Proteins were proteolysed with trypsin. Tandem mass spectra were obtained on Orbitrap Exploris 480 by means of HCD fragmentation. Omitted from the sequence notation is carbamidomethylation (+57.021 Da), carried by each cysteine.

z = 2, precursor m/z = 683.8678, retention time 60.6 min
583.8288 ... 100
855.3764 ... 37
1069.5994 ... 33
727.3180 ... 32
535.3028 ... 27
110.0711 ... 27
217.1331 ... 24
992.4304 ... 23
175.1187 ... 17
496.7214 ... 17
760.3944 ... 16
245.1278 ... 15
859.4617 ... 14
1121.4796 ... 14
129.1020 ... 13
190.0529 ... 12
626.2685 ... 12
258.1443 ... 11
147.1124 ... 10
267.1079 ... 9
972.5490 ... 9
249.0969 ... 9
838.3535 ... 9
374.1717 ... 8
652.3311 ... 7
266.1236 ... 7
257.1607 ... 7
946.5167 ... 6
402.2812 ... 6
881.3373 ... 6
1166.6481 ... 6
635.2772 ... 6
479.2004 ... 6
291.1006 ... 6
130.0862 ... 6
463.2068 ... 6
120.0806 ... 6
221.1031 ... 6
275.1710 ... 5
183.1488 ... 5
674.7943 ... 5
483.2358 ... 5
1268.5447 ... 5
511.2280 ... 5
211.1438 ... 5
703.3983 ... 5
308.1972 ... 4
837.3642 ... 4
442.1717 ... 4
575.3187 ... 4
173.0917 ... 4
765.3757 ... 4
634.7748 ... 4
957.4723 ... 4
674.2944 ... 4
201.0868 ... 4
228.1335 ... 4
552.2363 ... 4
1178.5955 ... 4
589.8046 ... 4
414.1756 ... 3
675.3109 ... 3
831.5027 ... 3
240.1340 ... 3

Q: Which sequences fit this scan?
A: EAPPLVNEDVKR (prob. 0.99)

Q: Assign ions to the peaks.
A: {"583.8288": "y10++", "1069.5994": "y9+", "535.3028": "y9++", "175.1187": "y1+", "760.3944": "y6+", "859.4617": "y7+", "972.5490": "y8+", "402.2812": "y3+", "1166.6481": "y10+", "308.1972": "internal-PPL", "575.3187": "y10-NH3++", "173.0917": "a2+", "201.0868": "b2+"}

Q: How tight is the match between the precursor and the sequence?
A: The deviation from the calculated m/z of 683.8699 is -3.1 ppm.

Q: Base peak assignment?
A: It is y10++ at m/z 583.8288: the last 10 residues (PPLVNEDVKR), charge 2+.

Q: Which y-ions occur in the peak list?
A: y1, y3, y6, y7, y8, y9 and y10.